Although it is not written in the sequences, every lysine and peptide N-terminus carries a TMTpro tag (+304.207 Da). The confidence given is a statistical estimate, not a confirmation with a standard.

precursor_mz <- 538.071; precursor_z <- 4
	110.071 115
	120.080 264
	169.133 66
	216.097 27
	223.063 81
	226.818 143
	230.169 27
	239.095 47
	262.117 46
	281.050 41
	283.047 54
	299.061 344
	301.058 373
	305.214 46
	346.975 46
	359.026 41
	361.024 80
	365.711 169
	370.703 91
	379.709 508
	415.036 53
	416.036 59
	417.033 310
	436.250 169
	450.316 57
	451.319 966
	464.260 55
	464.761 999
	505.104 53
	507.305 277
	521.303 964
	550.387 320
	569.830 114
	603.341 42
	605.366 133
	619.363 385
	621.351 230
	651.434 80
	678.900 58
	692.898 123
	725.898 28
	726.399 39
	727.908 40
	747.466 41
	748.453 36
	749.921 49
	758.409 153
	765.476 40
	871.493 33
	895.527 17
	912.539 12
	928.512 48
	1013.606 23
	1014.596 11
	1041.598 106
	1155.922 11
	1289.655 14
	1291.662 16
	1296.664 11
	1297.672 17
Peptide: GGTTHIGLPVFNTVK, probability 99%
Modifications: only the fixed ones
Theoretical neutral mass: 2148.2552 Da
Backbone bonds with an ion: 11 of 14
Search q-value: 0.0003
Source protein: Succinate--CoA ligase [ADP-forming] subunit alpha (sucD, Q6MGW0)
Position in protein: 44-58
Order taken from the database: G1-T4
Identified fragments: {"b7++": 464.761, "y1": 451.319, "b8++": 521.303, "b5++": 379.709, "b10++": 619.363, "y2": 550.387, "imm F": 120.080, "b4": 621.351, "b6++": 436.250, "b5": 758.409, "b11++": 692.898, "imm H": 110.071, "b9++": 569.830, "b8": 1041.598, "b5-H2O++": 370.703, "y3": 651.434, "b12++": 749.921, "b7": 928.512, "int(FN)": 262.117, "tag ion": 305.214, "b4-H2O": 603.341, "y4-H2O": 747.466, "y4": 765.476, "y4-NH3": 748.453, "b6": 871.493, "int(NT)": 216.097, "a8": 1013.606, "y5": 912.539}

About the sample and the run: Origin (species): Bdellovibrio bacteriovorus HD100. Sample details: strain: HD100 and K-12 MG1655; material: cell pellet; genotype: wild type; medium: Ca/HEPES buffer. Protease for the digest: trypsin. The instrument was Orbitrap Fusion Lumos.